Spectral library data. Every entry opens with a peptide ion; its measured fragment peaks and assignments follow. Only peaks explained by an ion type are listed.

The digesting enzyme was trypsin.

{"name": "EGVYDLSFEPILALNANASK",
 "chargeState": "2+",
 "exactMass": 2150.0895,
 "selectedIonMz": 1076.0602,
 "peaks": [[169.056, 0.117, "b2-18"], [187.064, 0.296, "b2"], [211.145, 0.149, "int(PI)"], [268.122, 0.170, "b3-18"], [286.132, 0.328, "b3"], [299.167, 0.125, "int(ALN)"], [300.133, 0.145, "int(NAN)"], [305.178, 0.126, "y3"], [395.259, 0.227, "int(PILA)"], [419.220, 0.130, "y4"], [431.187, 0.246, "b4-18"], [461.200, 0.130, "int(SFEP)"], [490.260, 0.138, "y5"], [508.347, 0.118, "int(PILAL)"], [546.209, 0.239, "b5-18"], [587.272, 0.154, "y6-17"], [604.304, 0.328, "y6"], [700.350, 0.138, "y7-17"], [717.391, 0.340, "y7"], [771.394, 0.122, "y8-17"], [788.436, 0.212, "y8"], [901.519, 0.303, "y9"], [1040.462, 0.129, "b9"], [1094.625, 0.142, "y11-17"], [1111.642, 1.000, "y11"], [1222.708, 0.158, "y12-18"], [1240.716, 0.326, "y12"], [1387.758, 0.267, "y13"], [1388.780, 0.146, "y13 M+1"], [1474.788, 0.344, "y14"]]}
Confidence: confident

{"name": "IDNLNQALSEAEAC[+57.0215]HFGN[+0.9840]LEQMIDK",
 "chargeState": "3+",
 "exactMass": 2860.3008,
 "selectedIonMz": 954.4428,
 "peaks": [[86.093, 0.608, "Imm-L/I"], [229.114, 0.512, "b2"], [245.117, 0.333, "y2-17"], [343.155, 1.000, "b3"], [375.226, 0.402, "y3"], [488.237, 0.387, "y4-18"], [506.269, 0.387, "y4"], [876.451, 0.442, "y7"], [990.438, 0.442, "y17^2"], [991.501, 0.613, "y8"], [1048.534, 0.608, "y9"], [1082.490, 0.332, "y19^2"], [1195.605, 0.404, "y10"], [1203.564, 0.337, "y21^2"], [1332.609, 0.402, "y11"]]}
Confidence: fairly confident
Also possible: IDNLNQALSEAEAC[+57.0215]HFGNLEQ[+0.9840]MIDK (doubtful)